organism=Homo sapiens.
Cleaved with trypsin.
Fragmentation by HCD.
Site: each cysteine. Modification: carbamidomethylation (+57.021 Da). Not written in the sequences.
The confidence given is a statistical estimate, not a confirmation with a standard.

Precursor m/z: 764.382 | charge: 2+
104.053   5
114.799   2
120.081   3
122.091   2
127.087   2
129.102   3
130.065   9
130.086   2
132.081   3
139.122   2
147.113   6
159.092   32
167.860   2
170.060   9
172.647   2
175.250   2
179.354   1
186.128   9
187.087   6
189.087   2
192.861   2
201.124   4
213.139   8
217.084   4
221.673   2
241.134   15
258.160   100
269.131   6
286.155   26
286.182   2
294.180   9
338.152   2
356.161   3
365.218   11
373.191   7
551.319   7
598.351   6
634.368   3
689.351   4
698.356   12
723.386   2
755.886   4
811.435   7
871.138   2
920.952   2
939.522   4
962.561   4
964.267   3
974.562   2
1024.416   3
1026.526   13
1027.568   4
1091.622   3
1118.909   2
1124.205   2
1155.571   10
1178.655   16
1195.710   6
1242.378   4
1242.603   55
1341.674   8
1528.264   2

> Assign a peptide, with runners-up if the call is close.
WVSESQIM[+15.9949]SVAFK (confidence 0.99)

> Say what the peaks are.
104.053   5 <M immonium>
114.799   2 <n/a>
120.081   3 <F immonium>
122.091   2 <n/a>
127.087   2 <n/a>
129.102   3 <y1-H2O>
130.065   9 <n/a>
130.086   2 <y1-NH3>
132.081   3 <n/a>
139.122   2 <n/a>
147.113   6 <y1>
159.092   32 <W immonium>
167.860   2 <n/a>
170.060   9 <n/a>
172.647   2 <n/a>
175.250   2 <n/a>
179.354   1 <n/a>
186.128   9 <n/a>
187.087   6 <n/a>
189.087   2 <int(SE-CO)>
192.861   2 <n/a>
201.124   4 <n/a>
213.139   8 <n/a>
217.084   4 <int(SE)>
221.673   2 <n/a>
241.134   15 <n/a>
258.160   100 <a2>
269.131   6 <n/a>
286.155   26 <b2>
286.182   2 <n/a>
294.180   9 <y2>
338.152   2 <n/a>
356.161   3 <n/a>
365.218   11 <y3>
373.191   7 <b3>
551.319   7 <y5>
598.351   6 <n/a>
634.368   3 <n/a>
689.351   4 <n/a>
698.356   12 <y6>
723.386   2 <n/a>
755.886   4 <n/a>
811.435   7 <y7>
871.138   2 <n/a>
920.952   2 <n/a>
939.522   4 <n/a>
962.561   4 <n/a>
964.267   3 <n/a>
974.562   2 <n/a>
1024.416   3 <n/a>
1026.526   13 <y9>
1027.568   4 <n/a>
1091.622   3 <n/a>
1118.909   2 <n/a>
1124.205   2 <n/a>
1155.571   10 <y10>
1178.655   16 <n/a>
1195.710   6 <n/a>
1242.378   4 <n/a>
1242.603   55 <y11>
1341.674   8 <y12>
1528.264   2 <n/a>

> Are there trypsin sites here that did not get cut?
None were missed.